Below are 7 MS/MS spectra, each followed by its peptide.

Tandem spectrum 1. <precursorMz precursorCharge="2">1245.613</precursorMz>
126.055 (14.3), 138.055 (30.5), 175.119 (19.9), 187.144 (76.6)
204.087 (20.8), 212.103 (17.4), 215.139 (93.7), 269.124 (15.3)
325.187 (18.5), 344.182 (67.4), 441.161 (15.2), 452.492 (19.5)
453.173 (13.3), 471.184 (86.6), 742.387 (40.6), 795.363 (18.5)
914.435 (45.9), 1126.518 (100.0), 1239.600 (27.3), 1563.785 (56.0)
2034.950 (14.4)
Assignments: y_1+ +R at 175.119, y_6+ at 742.387, y_8+ +GD at 914.435, y_10+ +PD at 1126.518, y_11+ +I at 1239.600, y_14+ +PNI at 1563.785, b_2+ +TL at 215.139, b_3+ +E at 344.182, a_2+ at 187.144, int. PN at 212.103, int. PGN at 269.124, int. PNI at 325.187, int. PGNSD at 471.184
Candidate: TLEIPGNSDPNIIPDGDFSSFVR
Assignment confidence: 0.90
Modifications: none
Calculated monoisotopic mass: 2489.2074 Da
Organism: Equus caballus
Observed mass: 2489.211 Da
Residues the ladder does not order: T1-L2, I4-D9, P10-I12, P14-D15, G16-D17, F18-V22

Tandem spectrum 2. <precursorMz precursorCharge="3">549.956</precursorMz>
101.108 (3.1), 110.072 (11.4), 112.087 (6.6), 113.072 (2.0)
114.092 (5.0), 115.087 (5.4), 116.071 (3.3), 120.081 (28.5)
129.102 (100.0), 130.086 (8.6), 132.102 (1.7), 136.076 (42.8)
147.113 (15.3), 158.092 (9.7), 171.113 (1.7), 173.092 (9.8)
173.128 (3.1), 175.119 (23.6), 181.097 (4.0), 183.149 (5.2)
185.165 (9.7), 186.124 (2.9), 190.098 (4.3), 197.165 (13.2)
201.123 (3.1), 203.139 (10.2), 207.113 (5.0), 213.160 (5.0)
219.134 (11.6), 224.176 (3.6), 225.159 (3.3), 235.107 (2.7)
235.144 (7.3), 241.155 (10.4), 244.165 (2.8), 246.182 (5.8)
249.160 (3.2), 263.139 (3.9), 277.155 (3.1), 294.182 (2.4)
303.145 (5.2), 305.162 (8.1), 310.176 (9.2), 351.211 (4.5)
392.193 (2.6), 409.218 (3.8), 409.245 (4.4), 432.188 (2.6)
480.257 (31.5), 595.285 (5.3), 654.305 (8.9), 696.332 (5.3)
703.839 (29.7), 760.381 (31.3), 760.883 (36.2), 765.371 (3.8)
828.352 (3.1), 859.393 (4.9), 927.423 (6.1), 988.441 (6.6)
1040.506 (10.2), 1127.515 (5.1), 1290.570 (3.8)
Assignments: y_1+ +R at 175.119, y_3+ +SF at 409.218, y_4+ +A at 480.257, y_5+ +D at 595.285, y_6+ +T at 696.332, y_7+ +Y at 859.393, y_8+ +E at 988.441, y_10++ +YR at 654.305, y_11++ +V at 703.839, y_12++ +L at 760.381, y_1-NH3+ at 158.092, y_2-NH3+ at 305.162, y_3-NH3+ at 392.193, y_9-NH3+ at 1127.515, y_10-NH3+ at 1290.570, b_2-H2O+ at 224.176, b_2-NH3+ at 225.159, a_1+ at 101.108, int. LV-CO at 185.165, int. SF-CO at 207.113, int. LV at 213.160, int. SF at 235.107, int. VY-CO at 235.144, int. VY at 263.139, immonium R-NH3 at 112.087, immonium F at 120.081, immonium Y at 136.076, y_12++ 13C at 760.883
Candidate: KLVYREYTDASFR
Assignment confidence: 0.99
Modifications: none
Calculated monoisotopic mass: 1646.8417 Da
Observed mass: 1646.846 Da
Residues the ladder does not order: Y4-R5, S11-F12

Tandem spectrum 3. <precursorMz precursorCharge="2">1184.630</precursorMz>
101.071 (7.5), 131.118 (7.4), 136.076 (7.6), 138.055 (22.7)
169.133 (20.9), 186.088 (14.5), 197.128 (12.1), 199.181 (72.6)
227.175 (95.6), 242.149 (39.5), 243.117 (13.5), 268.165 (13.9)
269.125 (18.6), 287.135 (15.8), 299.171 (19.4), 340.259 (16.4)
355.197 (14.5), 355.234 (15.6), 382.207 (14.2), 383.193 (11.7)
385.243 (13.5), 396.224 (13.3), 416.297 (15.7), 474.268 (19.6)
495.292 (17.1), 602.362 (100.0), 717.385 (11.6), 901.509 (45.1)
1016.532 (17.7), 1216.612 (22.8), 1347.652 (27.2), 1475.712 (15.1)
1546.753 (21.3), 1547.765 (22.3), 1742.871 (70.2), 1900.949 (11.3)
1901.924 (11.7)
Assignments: y_3+ +RLK at 416.297, y_5+ +GE at 602.362, y_6+ +D at 717.385, y_8+ +AI at 901.509, y_9+ +D at 1016.532, y_11+ +AE at 1216.612, y_12+ +M at 1347.652, y_13+ +Q at 1475.712, y_14+ +A at 1546.753, y_16+ +PV at 1742.871, y_18+ +GT at 1900.949, b_2+ +IL at 227.175, b_3+ +L at 340.259, a_2+ at 199.181, int. PV-CO at 169.133, int. QG at 186.088, int. PV at 197.128, int. LQ at 242.149, int. PVA at 268.165, int. QGT-H2O at 269.125, int. QGT at 287.135, int. LQG at 299.171, int. GTPV at 355.197, int. LLQ at 355.234, int. PVAQ at 396.224, immonium Q at 101.071, y_14+ 13C at 1547.765
Candidate: ILLQGTPVAQMAEDAIDGERLK
Assignment confidence: 0.99
Modifications: none
Calculated monoisotopic mass: 2367.2468 Da
Organism: Equus caballus
Observed mass: 2367.245 Da
Residues the ladder does not order: G5-T6, P7-V8, A12-E13, A15-I16, G18-E19, R20-K22

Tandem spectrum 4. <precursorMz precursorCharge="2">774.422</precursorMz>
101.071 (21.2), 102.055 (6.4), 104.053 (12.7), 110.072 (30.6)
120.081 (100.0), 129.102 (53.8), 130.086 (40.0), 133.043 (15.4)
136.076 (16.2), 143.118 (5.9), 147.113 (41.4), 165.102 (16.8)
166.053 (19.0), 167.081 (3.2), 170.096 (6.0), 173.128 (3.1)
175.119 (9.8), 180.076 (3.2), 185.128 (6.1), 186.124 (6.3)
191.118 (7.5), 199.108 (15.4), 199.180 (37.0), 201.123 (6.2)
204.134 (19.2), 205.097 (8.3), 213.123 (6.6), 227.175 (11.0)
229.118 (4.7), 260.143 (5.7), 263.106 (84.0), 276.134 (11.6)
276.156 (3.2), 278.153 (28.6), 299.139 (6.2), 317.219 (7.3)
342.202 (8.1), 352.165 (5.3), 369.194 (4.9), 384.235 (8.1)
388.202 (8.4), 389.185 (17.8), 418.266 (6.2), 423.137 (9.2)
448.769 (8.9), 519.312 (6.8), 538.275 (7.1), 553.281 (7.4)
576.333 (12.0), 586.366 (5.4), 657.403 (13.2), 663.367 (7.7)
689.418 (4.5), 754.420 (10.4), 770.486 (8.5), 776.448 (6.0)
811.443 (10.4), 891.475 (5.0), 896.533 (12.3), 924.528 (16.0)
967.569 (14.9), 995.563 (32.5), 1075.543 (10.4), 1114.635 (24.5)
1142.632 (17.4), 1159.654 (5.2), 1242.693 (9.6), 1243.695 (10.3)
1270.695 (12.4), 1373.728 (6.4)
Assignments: y_1+ +K at 147.113, y_2+ +M at 278.153, y_4+ +FQ at 553.281, b_3+ +LNR at 384.235, b_6+ +QLE at 754.420, b_7+ +G at 811.443, b_8+ +L at 924.528, b_9+ +A at 995.563, b_10+ +F at 1142.632, b_11+ +Q at 1270.695, y_1-H2O+ at 129.102, y_1-NH3+ at 130.086, y_2-H2O+ at 260.143, y_3-H2O+ at 388.202, y_3-NH3+ at 389.185, a_8+ at 896.533, a_9+ at 967.569, a_10+ at 1114.635, a_11+ at 1242.693, immonium Q at 101.071, immonium E at 102.055, immonium M at 104.053, immonium F at 120.081, a_11+ 13C at 1243.695
Candidate: LNRQLEGLAFQMK
Assignment confidence: 0.99
Modifications: none
Calculated monoisotopic mass: 1546.8290 Da
Organism: Equus caballus
Observed mass: 1546.829 Da
Residues the ladder does not order: L1-R3, Q4-E6

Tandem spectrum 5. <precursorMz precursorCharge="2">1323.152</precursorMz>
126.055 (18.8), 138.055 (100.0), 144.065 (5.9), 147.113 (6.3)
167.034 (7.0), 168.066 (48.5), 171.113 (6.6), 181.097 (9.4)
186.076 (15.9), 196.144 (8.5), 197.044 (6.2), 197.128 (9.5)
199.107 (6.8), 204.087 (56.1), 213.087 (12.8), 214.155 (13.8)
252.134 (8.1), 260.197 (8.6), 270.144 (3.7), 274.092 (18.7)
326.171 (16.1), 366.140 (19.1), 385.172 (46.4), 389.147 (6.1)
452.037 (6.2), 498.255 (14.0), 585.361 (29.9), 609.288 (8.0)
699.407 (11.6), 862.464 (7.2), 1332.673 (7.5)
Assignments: y_1+ +K at 147.113, y_2+ +I at 260.197, y_5+ +PDI at 585.361, y_6+ +N at 699.407, y_7+ +Y at 862.464, y_12+ at 1332.673, b_6-NH3+ at 609.288, a_2+ at 214.155
Candidate: QLPTADLMQEWGDAVQYNPDIIK
Assignment confidence: 0.90
Modifications: none
Calculated monoisotopic mass: 2644.2843 Da
Organism: Equus caballus
Observed mass: 2644.289 Da
Residues the ladder does not order: Q1-W11, G12-Q16, P19-I21

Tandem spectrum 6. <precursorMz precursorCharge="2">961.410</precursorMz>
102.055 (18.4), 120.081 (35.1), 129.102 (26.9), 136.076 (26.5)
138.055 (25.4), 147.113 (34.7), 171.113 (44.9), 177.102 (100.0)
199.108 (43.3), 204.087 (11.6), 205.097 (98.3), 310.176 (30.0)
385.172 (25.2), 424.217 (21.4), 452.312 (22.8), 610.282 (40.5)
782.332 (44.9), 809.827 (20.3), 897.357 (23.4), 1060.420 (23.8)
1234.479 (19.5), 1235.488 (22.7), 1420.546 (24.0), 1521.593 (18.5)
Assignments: y_1+ +K at 147.113, y_2+ +Y at 310.176, y_3+ +N at 424.217, y_5+ +GE at 610.282, y_7+ +GD at 782.332, y_8+ +D at 897.357, y_9+ +Y at 1060.420, y_11+ +SS at 1234.479, y_13+ +GE at 1420.546, y_14+ +T at 1521.593, y_15++ +P at 809.827, b_2+ +GF at 205.097, y_1-H2O+ at 129.102, a_2+ at 177.102, int. PT-CO at 171.113, int. PT at 199.108, int. PTGE at 385.172, immonium E at 102.055, immonium F at 120.081, immonium Y at 136.076, y_11+ 13C at 1235.488
Candidate: GFVPTGESSYDGDGENYK
Assignment confidence: 0.99
Modifications: none
Calculated monoisotopic mass: 1920.8014 Da
Organism: Equus caballus
Observed mass: 1920.805 Da
Residues the ladder does not order: G1-F2, G6-E7, G12-D13, G14-E15

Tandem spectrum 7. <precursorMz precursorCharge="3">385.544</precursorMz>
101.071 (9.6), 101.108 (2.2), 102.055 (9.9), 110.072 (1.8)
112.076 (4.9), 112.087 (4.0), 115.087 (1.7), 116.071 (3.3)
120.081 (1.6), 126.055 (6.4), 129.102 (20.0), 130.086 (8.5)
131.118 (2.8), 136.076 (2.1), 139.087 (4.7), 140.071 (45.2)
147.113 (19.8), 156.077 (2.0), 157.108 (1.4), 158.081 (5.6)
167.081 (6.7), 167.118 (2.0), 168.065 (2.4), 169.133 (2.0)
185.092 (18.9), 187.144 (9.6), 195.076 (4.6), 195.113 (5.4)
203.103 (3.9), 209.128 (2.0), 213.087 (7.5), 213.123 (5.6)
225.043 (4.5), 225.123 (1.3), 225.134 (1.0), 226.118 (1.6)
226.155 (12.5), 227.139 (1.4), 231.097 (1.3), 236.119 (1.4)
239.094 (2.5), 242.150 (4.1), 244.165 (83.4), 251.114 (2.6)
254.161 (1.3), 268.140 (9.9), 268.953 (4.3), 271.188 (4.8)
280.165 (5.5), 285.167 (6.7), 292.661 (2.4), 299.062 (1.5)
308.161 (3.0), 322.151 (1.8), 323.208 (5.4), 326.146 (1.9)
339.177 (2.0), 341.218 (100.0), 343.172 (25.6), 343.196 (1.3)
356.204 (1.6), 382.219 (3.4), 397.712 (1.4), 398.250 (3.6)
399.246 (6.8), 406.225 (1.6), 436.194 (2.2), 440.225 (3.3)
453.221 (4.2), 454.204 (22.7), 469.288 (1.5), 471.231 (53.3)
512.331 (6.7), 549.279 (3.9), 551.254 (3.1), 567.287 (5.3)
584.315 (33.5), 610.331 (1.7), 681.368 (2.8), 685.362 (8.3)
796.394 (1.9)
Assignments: y_1+ +K at 147.113, y_2+ +P at 244.165, y_3+ +P at 341.218, y_7++ at 406.225, b_2+ +ET at 231.097, y_1-H2O+ at 129.102, y_1-NH3+ at 130.086, y_2-H2O+ at 226.155, y_2-NH3+ at 227.139, y_3-H2O+ at 323.208, y_7-NH3++ at 397.712, b_2-H2O+ at 213.087, b_5-H2O+ at 610.331, b_6-H2O+ at 681.368, b_7-H2O+ at 796.394, a_1+ at 102.055, a_2+ at 203.103, int. RAD at 343.172, int. TLQ at 343.196, int. QRA at 356.204, int. LQR at 398.250, int. RADP at 440.225, int. LQRA at 469.288, int. QRAD at 471.231, immonium Q at 101.071, immonium K at 101.108, immonium R-NH3 at 112.087
Candidate: ETLQRADPPK
Assignment confidence: 0.99
Modifications: none
Calculated monoisotopic mass: 1153.6091 Da
Observed mass: 1153.610 Da
Residues the ladder does not order: E1-T2, Q4-D7

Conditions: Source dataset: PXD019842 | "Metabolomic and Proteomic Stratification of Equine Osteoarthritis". Organism: Equus caballus. Proteins were subjected to digestion with trypsin. MS/MS acquired on Q Exactive.